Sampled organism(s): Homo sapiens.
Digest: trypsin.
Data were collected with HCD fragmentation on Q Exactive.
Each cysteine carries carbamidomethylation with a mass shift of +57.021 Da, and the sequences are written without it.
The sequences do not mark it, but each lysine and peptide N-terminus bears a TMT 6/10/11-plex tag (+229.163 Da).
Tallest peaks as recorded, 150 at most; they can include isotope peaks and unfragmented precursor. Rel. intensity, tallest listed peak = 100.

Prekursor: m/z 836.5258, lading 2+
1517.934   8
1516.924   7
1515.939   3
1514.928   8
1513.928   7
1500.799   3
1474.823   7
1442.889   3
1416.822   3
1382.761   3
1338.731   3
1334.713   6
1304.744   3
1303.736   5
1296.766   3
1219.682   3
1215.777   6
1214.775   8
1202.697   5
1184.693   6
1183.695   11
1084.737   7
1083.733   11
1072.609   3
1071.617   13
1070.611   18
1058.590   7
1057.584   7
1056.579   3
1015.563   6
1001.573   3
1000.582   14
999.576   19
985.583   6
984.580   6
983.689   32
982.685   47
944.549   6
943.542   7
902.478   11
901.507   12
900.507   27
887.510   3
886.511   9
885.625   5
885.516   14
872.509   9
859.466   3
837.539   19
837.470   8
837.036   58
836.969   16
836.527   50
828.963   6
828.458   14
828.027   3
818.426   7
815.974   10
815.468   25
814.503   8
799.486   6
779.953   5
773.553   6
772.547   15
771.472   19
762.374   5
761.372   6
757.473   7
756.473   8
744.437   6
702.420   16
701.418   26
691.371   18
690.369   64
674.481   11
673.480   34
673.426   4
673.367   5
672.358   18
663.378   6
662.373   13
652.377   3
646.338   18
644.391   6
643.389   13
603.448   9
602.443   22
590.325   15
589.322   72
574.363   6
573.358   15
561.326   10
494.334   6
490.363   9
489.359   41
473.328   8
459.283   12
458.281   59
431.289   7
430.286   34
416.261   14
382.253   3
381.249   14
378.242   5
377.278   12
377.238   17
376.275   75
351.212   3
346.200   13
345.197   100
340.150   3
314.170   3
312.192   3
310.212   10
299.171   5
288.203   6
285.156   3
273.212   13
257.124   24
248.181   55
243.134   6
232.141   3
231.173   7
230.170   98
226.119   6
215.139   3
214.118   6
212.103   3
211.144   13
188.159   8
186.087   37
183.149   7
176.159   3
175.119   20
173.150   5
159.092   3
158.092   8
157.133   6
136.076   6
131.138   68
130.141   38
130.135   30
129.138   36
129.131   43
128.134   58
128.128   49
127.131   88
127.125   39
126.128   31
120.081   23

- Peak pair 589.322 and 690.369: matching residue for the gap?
  It works out to 101.047, which fits threonine (T) (residue mass 101.048).

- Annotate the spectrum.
  376.275 [y1 +K] | 489.359 [y2 +L] | 602.443 [y3 +L] | 673.480 [y4 +A] | 772.547 [y5 +V] | 885.625 [y6 +L] | 982.685 [y7 +P] | 1083.733 [y8 +T] | 1214.775 [y9 +M] | 345.197 [b1 +D] | 458.281 [b2 +I] | 589.322 [b3 +M] | 690.369 [b4 +T] | 900.507 [b6 +PL] | 999.576 [b7 +V] | 1070.611 [b8 +A] | 1183.695 [b9 +L] | 672.358 [b4-H2O] | 430.286 [a2] | 561.326 [a3] | 662.373 [a4] | 872.509 [a6] | 836.527 [precursor^2] | 183.149 [int PL-CO] | 211.144 [int PL] | 310.212 [int PLV] | 312.192 [int TPL] | 381.249 [int PLVA] | 494.334 [int PLVAL] | 230.170 [cleaved tag] | 126.128 [reporter] | 127.125 [reporter] | 127.131 [reporter] | 128.128 [reporter] | 128.134 [reporter] | 129.131 [reporter] | 129.138 [reporter] | 130.135 [reporter] | 130.141 [reporter] | 131.138 [reporter] | 231.173 [cleaved tag 13C] | 346.200 [b1 13C] | 377.278 [y1 13C] | 382.253 [int PLVA 13C] | 431.289 [a2 13C] | 459.283 [b2 13C] | 490.363 [y2 13C] | 590.325 [b3 13C] | 603.448 [y3 13C] | 663.378 [a4 13C] | 673.367 [b4-H2O 13C] | 674.481 [y4 13C] | 691.371 [b4 13C] | 773.553 [y5 13C] | 837.036 [precursor^2 13C] | 837.539 [precursor^2 13C2] | 901.507 [b6 13C] | 983.689 [y7 13C] | 1000.582 [b7 13C] | 1071.617 [b8 13C] | 1084.737 [y8 13C] | 1184.693 [b9 13C] | 1215.777 [y9 13C]

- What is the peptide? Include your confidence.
  DIMTPLVALLK
Chance of being right: 0.99

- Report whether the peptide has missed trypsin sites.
  Missed sites: 0.

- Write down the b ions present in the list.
  b1, b2, b3, b4, b6, b7, b8 and b9.